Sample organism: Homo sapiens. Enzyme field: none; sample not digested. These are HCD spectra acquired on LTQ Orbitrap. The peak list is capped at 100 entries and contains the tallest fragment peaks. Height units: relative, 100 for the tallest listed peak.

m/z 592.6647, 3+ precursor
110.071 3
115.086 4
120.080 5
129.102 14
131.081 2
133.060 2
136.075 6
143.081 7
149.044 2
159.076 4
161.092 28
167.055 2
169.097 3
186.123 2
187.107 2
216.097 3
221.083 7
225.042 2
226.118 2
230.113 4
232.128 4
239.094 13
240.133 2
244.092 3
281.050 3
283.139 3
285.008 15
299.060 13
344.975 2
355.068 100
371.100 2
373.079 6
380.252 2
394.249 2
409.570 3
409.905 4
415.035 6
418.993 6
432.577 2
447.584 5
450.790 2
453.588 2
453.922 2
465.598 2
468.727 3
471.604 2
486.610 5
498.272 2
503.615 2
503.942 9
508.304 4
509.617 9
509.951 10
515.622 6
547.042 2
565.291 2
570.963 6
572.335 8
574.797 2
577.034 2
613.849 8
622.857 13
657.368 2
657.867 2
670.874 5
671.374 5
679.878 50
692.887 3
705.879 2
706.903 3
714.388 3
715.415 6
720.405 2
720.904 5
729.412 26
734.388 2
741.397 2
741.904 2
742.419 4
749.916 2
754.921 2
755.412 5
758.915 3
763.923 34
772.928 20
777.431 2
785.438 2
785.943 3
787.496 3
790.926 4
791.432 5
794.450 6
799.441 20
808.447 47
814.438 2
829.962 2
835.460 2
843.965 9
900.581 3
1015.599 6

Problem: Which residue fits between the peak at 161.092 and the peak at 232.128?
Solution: Delta = 71.036; match: alanine (A) (residue mass 71.037).

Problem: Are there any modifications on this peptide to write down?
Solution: No, none to report.

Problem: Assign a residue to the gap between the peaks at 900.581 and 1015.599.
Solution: The spacing of 115.018 matches aspartate (D), whose residue mass is 115.027.

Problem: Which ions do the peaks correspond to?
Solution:
120.080,F immonium
129.102,b2^2
131.081,int SA-CO
143.081,y2-H2O
159.076,int SA
161.092,y2
169.097,int VS-H2O
187.107,int VS
216.097,int TN
230.113,int QT
232.128,y3
244.092,int DQ
394.249,b6^2
450.790,b7^2
508.304,b8^2
572.335,b9^2
613.849,b10-H2O^2
622.857,b10^2
670.874,b11-H2O^2
671.374,b11-H2O^2 iso1
679.878,b11^2
720.405,b12-H2O^2
720.904,b12-NH3^2
729.412,b12^2
763.923,b13-H2O^2
772.928,b13^2
787.496,b6
799.441,b14-H2O^2
808.447,b14^2
843.965,b15^2
900.581,b7
1015.599,b8

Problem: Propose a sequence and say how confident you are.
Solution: KKRNFILDQTNVSAAA
How sure: secure, 99%